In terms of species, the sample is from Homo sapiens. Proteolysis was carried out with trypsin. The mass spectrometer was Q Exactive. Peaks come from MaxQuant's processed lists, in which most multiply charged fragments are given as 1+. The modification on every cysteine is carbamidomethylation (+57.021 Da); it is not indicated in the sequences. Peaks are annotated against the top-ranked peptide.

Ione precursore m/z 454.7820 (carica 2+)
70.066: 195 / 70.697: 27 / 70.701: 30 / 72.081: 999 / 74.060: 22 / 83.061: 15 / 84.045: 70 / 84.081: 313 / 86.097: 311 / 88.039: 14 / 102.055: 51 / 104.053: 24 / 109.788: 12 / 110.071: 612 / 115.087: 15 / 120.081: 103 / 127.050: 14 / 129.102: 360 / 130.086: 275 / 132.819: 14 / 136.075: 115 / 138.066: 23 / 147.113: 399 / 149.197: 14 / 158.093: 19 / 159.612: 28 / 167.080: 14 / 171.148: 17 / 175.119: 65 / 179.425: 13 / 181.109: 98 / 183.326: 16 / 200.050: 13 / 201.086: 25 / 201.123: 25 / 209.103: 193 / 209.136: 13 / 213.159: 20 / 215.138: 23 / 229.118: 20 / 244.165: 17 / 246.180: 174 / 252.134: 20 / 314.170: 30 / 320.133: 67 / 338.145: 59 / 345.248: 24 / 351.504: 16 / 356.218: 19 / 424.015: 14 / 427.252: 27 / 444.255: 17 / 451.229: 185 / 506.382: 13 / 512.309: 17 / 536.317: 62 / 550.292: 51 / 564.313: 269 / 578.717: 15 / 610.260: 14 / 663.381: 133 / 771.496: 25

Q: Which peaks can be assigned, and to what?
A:
imm(V): 72.081
imm(H): 110.071
y1: 147.113
y1-H2O: 129.102
imm(K-NH3): 84.081
imm(L/I): 86.097
y1-NH3: 130.086
b5: 564.313
b2: 209.103
b4: 451.229
y2: 246.180
b6: 663.381
a2: 181.109
imm(E-H2O): 84.045
b3-H2O: 320.133
a5: 536.317
b3: 338.145
imm(E): 102.055
internal AEL: 314.170
internal AELI: 427.252
internal AE: 201.086
y7: 771.496
y3: 345.248
internal IV: 213.159
internal ELI: 356.218

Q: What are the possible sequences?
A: HAELIVVK (firm)

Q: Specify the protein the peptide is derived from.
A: Protocadherin-12 (PCDH12, Q9NPG4), residues 193 to 200.

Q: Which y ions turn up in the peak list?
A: y1, y2, y3 and y7.

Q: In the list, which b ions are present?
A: b2, b3, b4, b5 and b6.